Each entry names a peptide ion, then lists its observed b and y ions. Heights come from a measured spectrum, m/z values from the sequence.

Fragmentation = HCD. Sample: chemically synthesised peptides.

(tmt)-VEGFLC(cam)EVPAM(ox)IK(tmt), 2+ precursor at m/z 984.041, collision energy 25
m/z 329.239 I 416 b(1)
m/z 376.276 I 535 y(1)
m/z 458.281 I 452 b(2)
m/z 489.360 I 155 y(2)
m/z 515.303 I 107 b(3)
m/z 636.395 I 83 y(3)
m/z 662.371 I 285 b(4)
m/z 775.455 I 309 b(5)
m/z 804.485 I 999 y(5)
m/z 903.553 I 190 y(6)
m/z 935.486 I 119 b(6)
m/z 1032.596 I 83 y(7)
m/z 1064.528 I 309 b(7)
m/z 1163.597 I 749 b(8)
m/z 1192.627 I 155 y(8)
m/z 1331.687 I 48 b(10)
m/z 1509.801 I 48 y(11)
m/z 1638.843 I 24 y(12)

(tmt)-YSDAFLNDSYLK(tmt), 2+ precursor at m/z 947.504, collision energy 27
m/z 376.276 I 480 y(1)
m/z 393.234 I 300 b(1)
m/z 480.266 I 110 b(2)
m/z 489.360 I 200 y(2)
m/z 595.292 I 999 b(3)
m/z 652.423 I 90 y(3)
m/z 666.330 I 210 b(4)
m/z 739.455 I 809 y(4)
m/z 813.398 I 250 b(5)
m/z 854.482 I 120 y(5)
m/z 926.482 I 230 b(6)
m/z 968.525 I 250 y(6)
m/z 1040.525 I 90 b(7)
m/z 1081.609 I 160 y(7)
m/z 1155.552 I 500 b(8)
m/z 1228.677 I 110 y(8)
m/z 1242.584 I 50 b(9)
m/z 1299.715 I 430 y(9)
m/z 1414.742 I 60 y(10)
m/z 1501.774 I 140 y(11)
m/z 1518.731 I 100 b(11)

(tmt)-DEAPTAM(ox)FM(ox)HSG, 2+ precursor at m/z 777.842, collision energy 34
m/z 163.071 I 10 y(2)
m/z 300.130 I 999 y(3)
m/z 345.197 I 360 b(1)
m/z 447.166 I 130 y(4)
m/z 474.240 I 430 b(2)
m/z 545.277 I 819 b(3)
m/z 594.234 I 60 y(5)
m/z 642.330 I 90 b(4)
m/z 696.810 I 80 b(10)++
m/z 740.326 I 60 b(11)++
m/z 741.269 I 10 y(6)
m/z 743.377 I 330 b(5)
m/z 814.414 I 679 b(6)
m/z 961.450 I 320 b(7)
m/z 1010.407 I 10 y(9)
m/z 1108.518 I 200 b(8)
m/z 1255.554 I 90 b(9)

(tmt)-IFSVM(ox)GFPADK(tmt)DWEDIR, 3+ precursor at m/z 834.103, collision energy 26
m/z 175.119 I 58 y(1)
m/z 288.203 I 999 y(2)
m/z 343.254 I 96 b(1)
m/z 403.230 I 38 y(3)
m/z 490.323 I 38 b(2)
m/z 577.355 I 19 b(3)
m/z 595.822 I 230 y(7)++
m/z 676.423 I 58 b(4)
m/z 718.352 I 154 y(5)
m/z 737.380 I 96 y(10)++
m/z 823.459 I 19 b(5)
m/z 839.425 I 19 y(12)++
m/z 880.480 I 38 b(6)
m/z 891.979 I 211 b(12)++
m/z 1005.993 I 19 y(15)++
m/z 1027.548 I 38 b(7)
m/z 1049.540 I 38 b(14)++
m/z 1079.527 I 77 y(16)++
m/z 1107.053 I 653 b(15)++
m/z 1163.595 I 38 b(16)++
m/z 1310.665 I 38 b(10)

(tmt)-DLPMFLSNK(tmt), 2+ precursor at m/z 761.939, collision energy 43
m/z 345.197 I 999 b(1)
m/z 376.276 I 180 y(1)
m/z 458.281 I 330 b(2)
m/z 490.319 I 100 y(2)
m/z 555.334 I 90 b(3)
m/z 577.351 I 210 y(3)
m/z 686.374 I 180 b(4)
m/z 690.435 I 110 y(4)
m/z 833.443 I 100 b(5)
m/z 837.503 I 70 y(5)
m/z 946.527 I 40 b(6)
m/z 968.544 I 60 y(6)
m/z 1065.596 I 130 y(7)
m/z 1147.602 I 30 b(8)

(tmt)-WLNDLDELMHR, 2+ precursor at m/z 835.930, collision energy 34
m/z 175.119 I 999 y(1)
m/z 312.178 I 125 y(2)
m/z 416.250 I 749 b(1)
m/z 443.218 I 125 y(3)
m/z 529.334 I 375 b(2)
m/z 556.302 I 375 y(4)
m/z 685.345 I 874 y(5)
m/z 758.403 I 749 b(4)
m/z 913.456 I 500 y(7)
m/z 986.514 I 500 b(6)
m/z 1115.557 I 250 b(7)
m/z 1142.526 I 250 y(9)
m/z 1228.641 I 125 b(8)
m/z 1255.610 I 250 y(10)
m/z 1359.682 I 125 b(9)

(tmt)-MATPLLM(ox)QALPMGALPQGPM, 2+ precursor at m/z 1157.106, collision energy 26
m/z 247.111 I 60 y(2)
m/z 304.133 I 70 y(3)
m/z 432.191 I 20 y(4)
m/z 529.244 I 999 y(5)
m/z 533.295 I 60 b(3)
m/z 642.328 I 100 y(6)
m/z 743.432 I 20 b(5)
m/z 770.387 I 30 y(8)
m/z 856.516 I 50 b(6)
m/z 998.480 I 250 y(10)
m/z 1003.552 I 20 b(7)
m/z 1111.564 I 20 y(11)
m/z 1131.610 I 20 b(8)
m/z 1202.647 I 60 b(9)
m/z 1315.732 I 310 b(10)
m/z 1543.825 I 10 b(12)
m/z 1671.883 I 20 b(14)
m/z 1784.967 I 50 b(15)

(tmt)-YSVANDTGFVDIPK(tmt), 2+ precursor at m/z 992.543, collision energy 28
m/z 376.276 I 90 y(1)
m/z 393.234 I 110 b(1)
m/z 473.328 I 999 y(2)
m/z 480.266 I 80 b(2)
m/z 579.334 I 140 b(3)
m/z 586.413 I 629 y(3)
m/z 650.371 I 120 b(4)
m/z 701.440 I 110 y(4)
m/z 764.414 I 50 b(5)
m/z 800.508 I 50 y(5)
m/z 879.441 I 270 b(6)
m/z 947.576 I 20 y(6)
m/z 980.489 I 60 b(7)
m/z 1004.598 I 50 y(7)
m/z 1037.510 I 40 b(8)
m/z 1105.646 I 150 y(8)
m/z 1184.578 I 70 b(9)
m/z 1220.672 I 30 y(9)
m/z 1283.647 I 60 b(10)
m/z 1334.715 I 40 y(10)
m/z 1398.674 I 340 b(11)
m/z 1405.752 I 50 y(11)
m/z 1511.758 I 180 b(12)
m/z 1591.853 I 20 y(13)

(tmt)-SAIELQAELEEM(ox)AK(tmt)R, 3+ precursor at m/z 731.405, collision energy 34
m/z 175.119 I 539 y(1)
m/z 266.692 I 50 y(2)++
m/z 302.211 I 150 y(3)++
m/z 317.202 I 260 b(1)
m/z 375.728 I 110 y(4)++
m/z 388.239 I 320 b(2)
m/z 440.250 I 100 y(5)++
m/z 501.323 I 380 b(3)
m/z 504.771 I 40 y(6)++
m/z 561.313 I 120 y(7)++
m/z 603.414 I 60 y(3)
m/z 625.834 I 30 y(8)++
m/z 630.366 I 999 b(4)
m/z 743.450 I 400 b(5)
m/z 781.924 I 50 y(11)++
m/z 846.445 I 50 y(12)++
m/z 871.509 I 340 b(6)
m/z 938.506 I 40 y(14)++
m/z 942.546 I 160 b(7)
m/z 1008.535 I 60 y(6)
m/z 1009.548 I 110 b(14)++
m/z 1071.588 I 200 b(8)
m/z 1184.672 I 40 b(9)
m/z 1313.715 I 50 b(10)

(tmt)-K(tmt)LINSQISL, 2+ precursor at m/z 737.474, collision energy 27
m/z 219.134 I 40 y(2)
m/z 332.218 I 20 y(3)
m/z 464.323 I 40 b(4)++
m/z 507.839 I 40 b(5)++
m/z 571.869 I 619 b(6)++
m/z 587.428 I 20 b(1)
m/z 628.411 I 999 b(7)++
m/z 671.927 I 470 b(8)++
m/z 700.512 I 20 b(2)
m/z 813.596 I 30 b(3)
m/z 927.639 I 20 b(4)
m/z 1014.671 I 10 b(5)
m/z 1142.730 I 30 b(6)